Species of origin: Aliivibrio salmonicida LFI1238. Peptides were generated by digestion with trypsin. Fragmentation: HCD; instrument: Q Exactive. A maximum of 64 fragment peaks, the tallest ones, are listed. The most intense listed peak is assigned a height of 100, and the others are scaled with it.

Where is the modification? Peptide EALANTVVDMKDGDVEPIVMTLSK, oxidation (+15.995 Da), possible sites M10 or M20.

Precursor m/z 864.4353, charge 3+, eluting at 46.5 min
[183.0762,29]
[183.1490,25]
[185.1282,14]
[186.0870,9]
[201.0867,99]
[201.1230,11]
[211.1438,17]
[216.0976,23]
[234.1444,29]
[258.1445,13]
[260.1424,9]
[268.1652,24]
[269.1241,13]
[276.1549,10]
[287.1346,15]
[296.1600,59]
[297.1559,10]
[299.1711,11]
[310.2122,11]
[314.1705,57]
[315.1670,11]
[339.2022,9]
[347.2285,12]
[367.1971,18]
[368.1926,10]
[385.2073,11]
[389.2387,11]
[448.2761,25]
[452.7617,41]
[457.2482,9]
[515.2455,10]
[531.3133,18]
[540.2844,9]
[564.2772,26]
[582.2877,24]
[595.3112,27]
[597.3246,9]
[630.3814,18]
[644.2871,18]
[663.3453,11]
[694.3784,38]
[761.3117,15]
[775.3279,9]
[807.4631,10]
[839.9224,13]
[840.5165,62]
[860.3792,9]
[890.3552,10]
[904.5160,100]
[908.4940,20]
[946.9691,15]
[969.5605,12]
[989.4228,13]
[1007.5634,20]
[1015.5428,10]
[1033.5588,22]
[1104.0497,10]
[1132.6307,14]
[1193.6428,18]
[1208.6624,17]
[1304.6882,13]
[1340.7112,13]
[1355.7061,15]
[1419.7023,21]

So it is M20: EALANTVVDMKDGDVEPIVM[Oxidation]TLSK. The fragment evidence, y8++ at 452.7617, y6+ at 694.3784 and y8+ at 904.5160, agrees with M20 but not with M10.

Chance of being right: 0.99
Identified fragments: 904.5160 = y8+ | 201.0867 = b2+ | 840.5165 = y8-CH4SO+ | 296.1600 = b3-H2O+ | 314.1705 = b3+ | 452.7617 = y8++ | 694.3784 = y6+ | 183.0762 = b2-H2O+ | 234.1444 = y2+ | 595.3112 = y5+ | 183.1490 = PI-CO internal | 448.2761 = y4+ | 582.2877 = b6-H2O+ | 216.0976 = NT internal | 1033.5588 = y9+ | 1419.7023 = y13+ | 367.1971 = b4-H2O+ | 630.3814 = y6-CH4SO+ | 531.3133 = y5-CH4SO+ | 211.1438 = PI internal | 946.9691 = y17++ | 287.1346 = ANT internal | 1355.7061 = y13-CH4SO+ | 1132.6307 = y10+ | 185.1282 = AL internal | 269.1241 = ANT-H2O internal | 839.9224 = y15++ | 969.5605 = y9-CH4SO+ | 347.2285 = y3+ | 385.2073 = b4+ | 315.1670 = NTV internal | 299.1711 = LAN internal | 310.2122 = PIV internal | 201.1230 = TV internal | 807.4631 = y7+ | 1104.0497 = y20++ | 297.1559 = NTV-H2O internal | 1015.5428 = y9-H2O+ | 260.1424 = MK internal | 186.0870 = AN internal | 457.2482 = PIVM[Oxidation] internal